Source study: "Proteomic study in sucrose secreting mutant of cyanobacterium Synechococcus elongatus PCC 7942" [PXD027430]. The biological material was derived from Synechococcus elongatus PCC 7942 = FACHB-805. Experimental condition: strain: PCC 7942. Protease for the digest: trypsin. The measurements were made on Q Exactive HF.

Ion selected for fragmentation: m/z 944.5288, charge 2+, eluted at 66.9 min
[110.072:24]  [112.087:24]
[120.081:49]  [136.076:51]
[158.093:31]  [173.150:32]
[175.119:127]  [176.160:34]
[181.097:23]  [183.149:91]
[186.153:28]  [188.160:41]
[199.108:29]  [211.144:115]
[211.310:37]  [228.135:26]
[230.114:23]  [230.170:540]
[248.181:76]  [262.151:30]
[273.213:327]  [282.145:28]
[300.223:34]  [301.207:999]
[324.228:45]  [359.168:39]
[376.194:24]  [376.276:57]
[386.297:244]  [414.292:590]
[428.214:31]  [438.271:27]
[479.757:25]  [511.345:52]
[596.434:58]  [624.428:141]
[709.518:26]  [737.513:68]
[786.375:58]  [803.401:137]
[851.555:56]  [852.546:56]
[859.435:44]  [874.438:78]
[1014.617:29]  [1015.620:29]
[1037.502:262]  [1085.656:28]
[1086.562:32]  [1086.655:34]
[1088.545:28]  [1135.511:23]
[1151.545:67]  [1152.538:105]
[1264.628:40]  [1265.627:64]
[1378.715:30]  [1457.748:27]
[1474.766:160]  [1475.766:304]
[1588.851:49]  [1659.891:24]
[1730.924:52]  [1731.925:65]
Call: (+229.16)-ALPLLNYAPTTQNSR
Chance of being right: 0.99
Modifications: a TMT 6/10/11-plex tag on the N-terminus
Elemental formula: C81[13C]4H139N22[15N]O25
Calculated monoisotopic mass: 1887.0417 Da
Mass error: +0.7 ppm
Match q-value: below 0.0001
Protein match: Phycobilisome rod-core linker polypeptide (Synpcc7942_2030, Q31LK9)
Residues: 2-16
Species: Synechococcus elongatus
Identified fragments:
- 112.087: imm(R-NH3)
- 136.076: imm(Y)
- 158.093: y1-NH3
- 175.119: y1
- 181.097: int(PT-H2O)
- 183.149: int(LP-CO)
- 199.108: int(PT)
- 211.144: int(LP)
- 228.135: int(LN)
- 230.114: int(TQ)
- 230.170: whole tag
- 262.151: y2
- 273.213: a1
- 301.207: b1
- 324.228: int(LPL)
- 359.168: y3-NH3
- 376.194: y3
- 386.297: a2
- 414.292: b2
- 428.214: int(PTTQ)
- 438.271: int(PLLN)
- 511.345: b3
- 596.434: a4
- 624.428: b4
- 709.518: a5
- 737.513: b5
- 786.375: y7-NH3
- 803.401: y7
- 851.555: b6
- 874.438: y8
- 1014.617: b7
- 1015.620: b7 isotope
- 1037.502: y9
- 1085.656: b8
- 1086.655: b8 isotope
- 1151.545: y10
- 1264.628: y11
- 1457.748: y13-NH3
- 1474.766: y13